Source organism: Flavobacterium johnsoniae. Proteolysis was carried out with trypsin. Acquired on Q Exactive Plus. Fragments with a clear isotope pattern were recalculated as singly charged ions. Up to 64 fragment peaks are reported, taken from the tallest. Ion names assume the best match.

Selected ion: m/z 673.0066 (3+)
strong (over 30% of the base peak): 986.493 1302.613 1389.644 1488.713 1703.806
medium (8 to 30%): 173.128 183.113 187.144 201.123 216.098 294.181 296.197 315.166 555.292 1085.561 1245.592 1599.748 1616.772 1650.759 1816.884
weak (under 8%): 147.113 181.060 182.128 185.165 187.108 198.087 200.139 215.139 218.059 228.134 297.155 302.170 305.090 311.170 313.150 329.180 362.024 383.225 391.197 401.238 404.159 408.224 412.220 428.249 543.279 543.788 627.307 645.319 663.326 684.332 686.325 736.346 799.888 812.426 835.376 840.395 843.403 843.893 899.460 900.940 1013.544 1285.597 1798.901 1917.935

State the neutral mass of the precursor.
2015.998 Da. Working: subtract the proton mass 1.00728 from the m/z, then multiply by 3.

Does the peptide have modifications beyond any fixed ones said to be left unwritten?
Yes, report carbamidomethylation on C9.

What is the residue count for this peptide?
Residues: 18.

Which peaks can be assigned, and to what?
1389.644 [y12], 1703.806 [y15], 1488.713 [y13], 986.493 [y8], 1302.613 [y11], 216.098 [internal SQ], 201.123 [b2], 173.128 [a2], 1816.884 [y16], 1599.748 [y14-NH3], 1616.772 [y14], 187.144 [internal TI-CO], 296.197 [b3-H2O], 1085.561 [y9], 1245.592 [y10], 183.113 [b2-H2O], 294.181 [y2], 315.166 [internal SQV], 555.292 [y4], 899.460 [y7], 684.332 [y5], 812.426 [y6], 843.893 [y15-NH3²⁺], 147.113 [y1], 799.888 [y14-H2O²⁺], 215.139 [internal TI], 311.170 [internal ISQ-H2O], 408.224 [y3], 200.139 [internal QV-CO], 1917.935 [y17], 329.180 [internal ISQ], 305.090 [internal SGC(cam)], 404.159 [internal VSGC(cam)], 297.155 [internal SQV-H2O], 843.403 [y15-H2O²⁺], 228.134 [internal QV], 302.170 [internal TIS], 198.087 [internal SQ-H2O], 736.346 [y13-NH3²⁺], 401.238 [b4], 686.325 [y12-H2O²⁺], 1285.597 [y11-NH3], 187.108 [internal VS], 218.059 [internal GC(cam)], 543.279 [y9²⁺], 428.249 [internal ISQV], 383.225 [b4-H2O], 391.197 [y3-NH3]

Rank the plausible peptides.
VTISQVSGC(cam)VSSKEFNFK
Certainty: secure, 99%

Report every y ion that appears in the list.
y1, y2, y3, y4, y5, y6, y7, y8, y9, y10, y11, y12, y13, y14, y15, y16 and y17.

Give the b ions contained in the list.
b2 and b4.

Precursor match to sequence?
m/z calculated: 673.0068. Resulting error: -0.3 ppm.

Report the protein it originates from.
SprC (sprC, A1E5U3), residues 376 to 393.